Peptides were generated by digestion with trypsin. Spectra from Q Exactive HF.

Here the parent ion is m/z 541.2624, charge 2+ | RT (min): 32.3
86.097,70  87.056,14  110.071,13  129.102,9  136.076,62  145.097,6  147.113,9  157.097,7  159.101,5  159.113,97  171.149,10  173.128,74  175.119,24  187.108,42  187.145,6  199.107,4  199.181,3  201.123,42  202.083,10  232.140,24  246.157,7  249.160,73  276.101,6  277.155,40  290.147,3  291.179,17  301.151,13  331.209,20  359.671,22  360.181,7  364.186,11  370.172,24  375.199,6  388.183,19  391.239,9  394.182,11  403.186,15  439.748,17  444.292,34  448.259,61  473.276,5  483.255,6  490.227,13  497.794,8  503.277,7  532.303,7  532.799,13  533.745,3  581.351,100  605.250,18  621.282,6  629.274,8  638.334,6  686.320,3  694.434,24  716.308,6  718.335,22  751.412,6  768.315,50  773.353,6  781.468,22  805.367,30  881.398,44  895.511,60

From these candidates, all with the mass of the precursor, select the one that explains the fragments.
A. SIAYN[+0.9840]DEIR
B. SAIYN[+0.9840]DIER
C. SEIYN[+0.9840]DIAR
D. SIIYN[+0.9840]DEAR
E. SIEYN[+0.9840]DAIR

D, which is SIIYN[+0.9840]DEAR. Looking at matched b and y ions, we get 3 for A, 1 for B, 2 for C, 8 for D and 3 for E.

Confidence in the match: confident, 99%
Assignments:
  86.097 imm(L/I)
  136.076 imm(Y)
  173.128 a2+
  175.119 y1+
  201.123 b2+
  246.157 y2+
  375.199 y3+
  490.227 y4+
  605.250 y5+
  768.315 y6+
  881.398 y7+